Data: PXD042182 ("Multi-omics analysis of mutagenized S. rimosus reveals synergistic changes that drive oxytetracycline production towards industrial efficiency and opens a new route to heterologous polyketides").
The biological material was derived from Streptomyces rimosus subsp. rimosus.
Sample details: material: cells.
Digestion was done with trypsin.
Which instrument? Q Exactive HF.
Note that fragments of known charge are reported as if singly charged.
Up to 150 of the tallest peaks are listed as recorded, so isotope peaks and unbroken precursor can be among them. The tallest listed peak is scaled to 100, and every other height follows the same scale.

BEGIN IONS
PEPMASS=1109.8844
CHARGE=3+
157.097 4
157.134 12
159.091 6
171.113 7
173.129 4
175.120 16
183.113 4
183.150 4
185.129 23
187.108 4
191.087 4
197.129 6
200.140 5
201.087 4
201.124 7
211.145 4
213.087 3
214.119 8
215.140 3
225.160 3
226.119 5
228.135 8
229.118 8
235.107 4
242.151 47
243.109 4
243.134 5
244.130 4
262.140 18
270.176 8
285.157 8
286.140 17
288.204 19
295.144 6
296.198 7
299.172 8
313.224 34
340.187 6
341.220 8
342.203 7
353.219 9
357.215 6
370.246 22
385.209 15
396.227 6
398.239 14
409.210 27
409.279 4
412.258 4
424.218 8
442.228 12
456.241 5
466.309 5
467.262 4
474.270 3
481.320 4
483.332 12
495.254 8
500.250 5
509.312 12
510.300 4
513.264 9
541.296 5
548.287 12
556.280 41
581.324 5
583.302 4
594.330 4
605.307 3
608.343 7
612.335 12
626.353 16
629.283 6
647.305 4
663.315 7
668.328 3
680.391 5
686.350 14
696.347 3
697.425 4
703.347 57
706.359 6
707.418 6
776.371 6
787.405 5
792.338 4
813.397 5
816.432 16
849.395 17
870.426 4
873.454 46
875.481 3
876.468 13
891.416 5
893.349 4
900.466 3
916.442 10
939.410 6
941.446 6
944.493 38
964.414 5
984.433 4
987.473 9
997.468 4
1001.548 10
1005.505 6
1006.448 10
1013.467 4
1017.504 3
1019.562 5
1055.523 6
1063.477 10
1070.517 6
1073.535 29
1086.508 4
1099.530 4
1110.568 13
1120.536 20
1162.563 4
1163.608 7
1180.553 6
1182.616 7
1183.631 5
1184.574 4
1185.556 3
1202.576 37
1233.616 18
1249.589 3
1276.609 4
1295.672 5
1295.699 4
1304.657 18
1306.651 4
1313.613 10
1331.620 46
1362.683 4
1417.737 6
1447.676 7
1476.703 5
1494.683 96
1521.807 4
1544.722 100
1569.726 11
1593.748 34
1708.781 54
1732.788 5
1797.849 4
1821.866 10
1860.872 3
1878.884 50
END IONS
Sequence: TDELDATHTPVFNQVELLAIDEGLTMADLR
Match confidence: 90%
Precursor error: -0.8 ppm
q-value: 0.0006
Order not shown by the fragments: T1-T9, P10-V11, F12-Q14, V15-E16, G23-L24, A27-D28
Peak identities:
1120.54 → y(10)
288.20 → y(2)
1304.66 → y(12)
1233.62 → y(11)
175.12 → y(1)
876.47 → y(8)
1569.73 → b(14)
1063.48 → b(10)-H2O
1163.61 → y(21)-H2O++
1005.51 → y(9)
706.36 → y(6)
1417.74 → y(13)
1180.55 → b(11)
984.43 → b(9)
1797.85 → b(16)
474.27 → y(4)
605.31 → y(5)